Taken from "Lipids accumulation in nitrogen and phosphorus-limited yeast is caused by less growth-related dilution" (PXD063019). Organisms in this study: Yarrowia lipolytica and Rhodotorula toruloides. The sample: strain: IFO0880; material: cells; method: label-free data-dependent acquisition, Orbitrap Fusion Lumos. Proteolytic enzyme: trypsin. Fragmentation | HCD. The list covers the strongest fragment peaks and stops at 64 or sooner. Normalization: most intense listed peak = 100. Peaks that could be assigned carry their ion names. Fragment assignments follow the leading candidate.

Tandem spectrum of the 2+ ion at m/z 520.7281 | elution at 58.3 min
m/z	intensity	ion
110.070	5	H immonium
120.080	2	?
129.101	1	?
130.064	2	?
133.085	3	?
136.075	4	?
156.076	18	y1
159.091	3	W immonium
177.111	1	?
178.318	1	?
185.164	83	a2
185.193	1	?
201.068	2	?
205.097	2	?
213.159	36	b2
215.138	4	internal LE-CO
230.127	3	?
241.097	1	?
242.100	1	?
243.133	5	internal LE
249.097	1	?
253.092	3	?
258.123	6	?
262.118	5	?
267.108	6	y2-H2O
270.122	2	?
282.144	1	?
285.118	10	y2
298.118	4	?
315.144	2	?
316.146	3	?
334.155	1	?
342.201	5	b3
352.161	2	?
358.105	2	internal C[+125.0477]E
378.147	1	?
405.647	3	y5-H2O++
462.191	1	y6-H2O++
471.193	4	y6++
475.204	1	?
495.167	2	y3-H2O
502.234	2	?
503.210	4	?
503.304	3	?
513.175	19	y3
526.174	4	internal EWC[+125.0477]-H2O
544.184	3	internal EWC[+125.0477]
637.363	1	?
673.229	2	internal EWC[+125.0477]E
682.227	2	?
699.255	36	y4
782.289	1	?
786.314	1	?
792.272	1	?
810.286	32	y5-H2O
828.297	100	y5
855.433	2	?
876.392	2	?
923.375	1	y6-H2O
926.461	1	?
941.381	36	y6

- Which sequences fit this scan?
  - VLEWC[+125.0477]EH, 0.99

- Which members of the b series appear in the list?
  b2 and b3.

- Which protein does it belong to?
  E3 ubiquitin ligase complex SCF subunit (Rt10032_c02g0881, A0A511KBS7, Rhodotorula toruloides), residues 88 to 94 (not unique: other genes encoding it, 2).

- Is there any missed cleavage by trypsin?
  No missed sites.